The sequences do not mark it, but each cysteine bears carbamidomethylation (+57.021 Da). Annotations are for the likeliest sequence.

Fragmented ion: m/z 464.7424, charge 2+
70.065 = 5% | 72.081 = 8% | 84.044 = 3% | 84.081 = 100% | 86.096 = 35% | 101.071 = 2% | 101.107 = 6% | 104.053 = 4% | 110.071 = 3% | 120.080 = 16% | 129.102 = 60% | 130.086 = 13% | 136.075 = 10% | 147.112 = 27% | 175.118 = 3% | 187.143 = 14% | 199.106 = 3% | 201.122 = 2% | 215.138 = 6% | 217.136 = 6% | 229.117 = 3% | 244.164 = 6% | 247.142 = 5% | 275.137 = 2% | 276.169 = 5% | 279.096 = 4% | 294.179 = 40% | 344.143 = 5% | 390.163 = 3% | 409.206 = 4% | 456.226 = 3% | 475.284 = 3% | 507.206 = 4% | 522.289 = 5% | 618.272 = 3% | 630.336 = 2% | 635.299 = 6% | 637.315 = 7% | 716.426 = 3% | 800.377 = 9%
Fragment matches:
m/z 84.081: K-NH3 immonium
m/z 129.102: y_1-H2O
m/z 294.179: y_2
m/z 86.096: L/I immonium
m/z 147.112: y_1
m/z 120.080: F immonium
m/z 130.086: y_1-NH3
m/z 136.075: Y immonium
m/z 800.377: y_6
m/z 637.315: y_5
m/z 101.107: a_1
m/z 635.299: b_5
m/z 522.289: y_4
m/z 276.169: y_2-H2O
m/z 344.143: DLD internal
m/z 507.206: YDLD internal
m/z 279.096: YD internal
m/z 409.206: y_3
m/z 618.272: b_5-NH3
m/z 390.163: b_3-NH3
m/z 229.117: DL internal
m/z 456.226: p-NH3^2
m/z 275.137: b_2-NH3
m/z 201.122: DL-CO internal
Rank 1: KYDLDFK
P(correct): 99%
Mods: none
Elemental formula: C44H65N9O13
Theoretical neutral mass: 927.4702 Da
Cleavages seen: 6 of 6
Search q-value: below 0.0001
Neutral mass: 927.470 Da
Order not shown by the fragments: none

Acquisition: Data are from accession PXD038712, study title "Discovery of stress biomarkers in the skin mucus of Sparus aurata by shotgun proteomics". The sample was prepared from Sparus aurata. Sample details: material: skin mucus; treatment: hypoxia. Protease: trypsin. Tandem mass spectra were obtained on Q Exactive.